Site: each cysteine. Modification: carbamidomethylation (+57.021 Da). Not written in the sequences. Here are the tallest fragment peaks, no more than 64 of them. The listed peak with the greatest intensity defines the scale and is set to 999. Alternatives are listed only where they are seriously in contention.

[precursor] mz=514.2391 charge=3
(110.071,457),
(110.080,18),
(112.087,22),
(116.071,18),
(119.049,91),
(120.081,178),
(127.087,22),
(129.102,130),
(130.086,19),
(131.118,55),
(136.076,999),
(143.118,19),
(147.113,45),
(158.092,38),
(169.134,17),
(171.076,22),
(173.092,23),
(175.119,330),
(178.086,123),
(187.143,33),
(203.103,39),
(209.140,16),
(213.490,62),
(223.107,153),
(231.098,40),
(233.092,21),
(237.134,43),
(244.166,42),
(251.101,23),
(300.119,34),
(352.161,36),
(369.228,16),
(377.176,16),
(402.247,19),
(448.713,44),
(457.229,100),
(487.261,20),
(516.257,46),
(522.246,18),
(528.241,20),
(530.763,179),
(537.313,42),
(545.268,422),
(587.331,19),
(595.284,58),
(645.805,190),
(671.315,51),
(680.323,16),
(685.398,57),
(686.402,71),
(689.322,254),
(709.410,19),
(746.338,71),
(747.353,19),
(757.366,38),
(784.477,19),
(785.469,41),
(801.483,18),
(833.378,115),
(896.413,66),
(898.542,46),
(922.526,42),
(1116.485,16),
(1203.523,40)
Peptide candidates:
1. YSTEFPRDPASDR, 0.99
PTMs: none; Calculated monoisotopic mass: 1539.6954 Da; Share of listed intensity explained: 61%; Cleavages seen: 8 of 12; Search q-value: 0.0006; Observed mass: 1539.695 Da
Marked peaks: imm. R-NH3 (112.087); imm. F (120.081); imm. Y (136.076); y1-NH3 (158.092); y1 (175.119); int(TE-CO) (203.103); a2 (223.107); int(TE) (231.098); b2-H2O (233.092); b2 (251.101); y3 (377.176); y8-NH3++ (448.713); y8++ (457.229); int(FPRD) (516.257); y9-NH3++ (522.246); y5-NH3 (528.241); y9++ (530.763); y5 (545.268); y10++ (595.284); y11++ (645.805); y12-H2O++ (680.323); y12++ (689.322); y8-NH3 (896.413)

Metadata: The sample was prepared from Dreissena polymorpha. The proteins were cleaved with trypsin. What were the spectra measured on? Q Exactive HF.